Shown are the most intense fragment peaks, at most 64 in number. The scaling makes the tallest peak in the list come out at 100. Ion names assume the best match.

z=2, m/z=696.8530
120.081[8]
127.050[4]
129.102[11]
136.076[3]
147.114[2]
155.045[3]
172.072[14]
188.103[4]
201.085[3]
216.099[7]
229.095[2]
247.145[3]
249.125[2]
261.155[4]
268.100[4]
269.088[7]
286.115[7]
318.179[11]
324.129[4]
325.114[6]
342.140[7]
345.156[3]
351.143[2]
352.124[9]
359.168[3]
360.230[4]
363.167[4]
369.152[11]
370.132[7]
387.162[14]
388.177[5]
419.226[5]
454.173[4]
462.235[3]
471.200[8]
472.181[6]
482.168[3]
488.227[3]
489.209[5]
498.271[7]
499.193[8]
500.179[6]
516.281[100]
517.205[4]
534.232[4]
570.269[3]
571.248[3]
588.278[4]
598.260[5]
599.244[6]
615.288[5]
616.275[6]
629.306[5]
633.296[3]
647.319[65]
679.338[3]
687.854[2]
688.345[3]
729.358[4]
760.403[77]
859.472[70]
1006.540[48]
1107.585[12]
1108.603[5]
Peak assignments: y1 +K (147.114) | y3 +GG (261.155) | y4 +G (318.179) | y5 +T (419.226) | y6 +P (516.281) | y7 +M (647.319) | y8 +I (760.403) | y9 +V (859.472) | y10 +F (1006.540) | y11 +T (1107.585) | b2 +GN (172.072) | b3 +N (286.115) | b4 +T (387.162) | b5 +F (534.232) | b6 +V (633.296) | y1-H2O (129.102) | y6-H2O (498.271) | y7-H2O (629.306) | b2-NH3 (155.045) | b3-NH3 (269.088) | b4-H2O (369.152) | b4-NH3 (370.132) | b5-NH3 (517.205) | b6-H2O (615.288) | b6-NH3 (616.275) | b7-NH3 (729.358) | a4 (359.168) | p-H2O^2+ (687.854) | p-NH3^2+ (688.345) | NT-CO internal (188.103) | NT internal (216.099) | NN internal (229.095) | FV internal (247.145) | TF internal (249.125) | NTF-H2O internal (345.156) | FVI internal (360.230) | NTF internal (363.167) | NTFV internal (462.235) | imm(F) (120.081)
Peptide call: GNNTFVIMPTGGGK - almost certain, 99%
Modifications: none
Formula: C60H97N17O19S
Theoretical neutral mass: 1391.6867 Da
Share of listed intensity explained: 82%
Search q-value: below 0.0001
Taxon: Cellulophaga lytica
Neutral mass: 1391.691 Da

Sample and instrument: Species in the dataset: Cellulophaga lytica and Pseudosulfitobacter pseudonitzschiae. The sample: material: cells from agar colonies; medium: RMAR agar (1.2% agar). Protein cleavage by trypsin. Instrument used: Orbitrap Exploris 480. Fragmentation used: HCD.